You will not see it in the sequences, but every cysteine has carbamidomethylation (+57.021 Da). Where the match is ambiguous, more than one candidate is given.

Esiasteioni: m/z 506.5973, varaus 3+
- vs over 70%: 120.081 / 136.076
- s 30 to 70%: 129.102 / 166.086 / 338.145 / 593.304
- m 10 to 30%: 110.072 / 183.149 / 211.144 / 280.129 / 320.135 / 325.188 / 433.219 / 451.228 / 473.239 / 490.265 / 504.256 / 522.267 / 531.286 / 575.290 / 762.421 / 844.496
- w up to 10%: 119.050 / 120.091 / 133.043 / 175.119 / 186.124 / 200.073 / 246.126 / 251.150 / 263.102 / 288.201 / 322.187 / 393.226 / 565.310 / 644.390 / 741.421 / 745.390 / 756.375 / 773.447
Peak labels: 166.086: y1; 280.129: y2; 490.265: y4; 762.421: y7; 338.145: b3; 451.228: b4; 522.267: b5; 593.304: b6; 756.375: b7; 263.102: y2-NH3; 473.239: y4-NH3; 745.390: y7-NH3; 320.135: b3-H2O; 433.219: b4-H2O; 504.256: b5-H2O; 575.290: b6-H2O; 565.310: a6; 183.149: internal PI-CO; 186.124: internal GK; 211.144: internal PI; 251.150: internal HL; 322.187: internal AHL; 325.188: internal PIN; 393.226: internal AHLA; 110.072: immonium H; 120.081: immonium F; 136.076: immonium Y
Best candidate: EAHLAAYSGKPINF
Confidence: very high
Also possible: none found
Precursor mass error: +1.7 ppm
Explained intensity: 83%
Backbone bonds with an ion: 8 of 13
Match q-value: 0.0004
From protein: Dihydrolipoyl dehydrogenase (DPMN_117738, A0A9D4GJK4)
Location: 493-506
Protein's organism: Dreissena polymorpha
Neutral mass: 1516.770 Da
Stretches of unproven order: E1-H3, S8-K10, P11-I12

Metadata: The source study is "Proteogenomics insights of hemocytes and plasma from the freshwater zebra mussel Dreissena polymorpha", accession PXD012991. The sample was prepared from Dreissena polymorpha. Enzyme used for proteolysis: trypsin. These spectra were measured on Q Exactive.